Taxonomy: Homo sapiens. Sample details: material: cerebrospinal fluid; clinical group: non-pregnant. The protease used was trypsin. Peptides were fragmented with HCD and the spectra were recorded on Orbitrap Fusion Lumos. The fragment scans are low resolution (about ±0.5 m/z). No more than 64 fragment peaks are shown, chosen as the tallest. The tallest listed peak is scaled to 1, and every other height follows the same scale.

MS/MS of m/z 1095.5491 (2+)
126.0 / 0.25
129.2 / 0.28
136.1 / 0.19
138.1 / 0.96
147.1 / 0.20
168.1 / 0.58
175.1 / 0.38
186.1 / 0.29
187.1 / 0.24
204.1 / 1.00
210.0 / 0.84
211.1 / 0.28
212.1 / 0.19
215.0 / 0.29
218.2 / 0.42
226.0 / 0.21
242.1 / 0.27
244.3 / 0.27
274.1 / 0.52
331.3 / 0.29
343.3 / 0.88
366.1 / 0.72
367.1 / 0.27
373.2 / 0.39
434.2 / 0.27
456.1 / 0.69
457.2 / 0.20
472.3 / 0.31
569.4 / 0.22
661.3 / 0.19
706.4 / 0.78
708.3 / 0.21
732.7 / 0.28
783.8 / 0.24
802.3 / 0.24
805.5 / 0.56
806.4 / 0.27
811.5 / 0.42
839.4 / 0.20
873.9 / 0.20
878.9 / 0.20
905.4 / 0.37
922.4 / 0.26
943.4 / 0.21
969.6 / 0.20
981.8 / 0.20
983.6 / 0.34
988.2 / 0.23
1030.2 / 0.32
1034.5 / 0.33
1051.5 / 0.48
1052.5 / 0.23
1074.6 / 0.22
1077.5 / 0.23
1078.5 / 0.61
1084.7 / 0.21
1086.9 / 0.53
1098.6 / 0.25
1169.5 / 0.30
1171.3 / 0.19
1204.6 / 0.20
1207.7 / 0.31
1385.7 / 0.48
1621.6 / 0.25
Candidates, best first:
- TLQIIHVSEADSGNYQCIAK | very strong
Chemical formula: C94H152N26O32S | Theoretical neutral mass: 2189.0787 Da | Backbone bonds with an ion: 12 of 19 | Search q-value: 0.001 | Protein's organism: Homo sapiens | Order taken from the database: T1-Q3, S8-E9, S12-G13, N14-Q16
What each peak is: 129.2 is y1-H2O; 136.1 is immonium Y; 147.1 is y1; 218.2 is y2; 331.3 is y3; 343.3 is b3; 434.2 is y4; 569.4 is b5; 706.4 is b6; 708.3 is y6-NH3; 805.5 is b7; 806.4 is b7 M+1; 811.5 is y15 2+; 839.4 is y7; 983.6 is y9; 1086.9 is parent-H2O 2+; 1098.6 is y10; 1169.5 is y11; 1207.7 is b11; 1385.7 is y13; 1621.6 is y15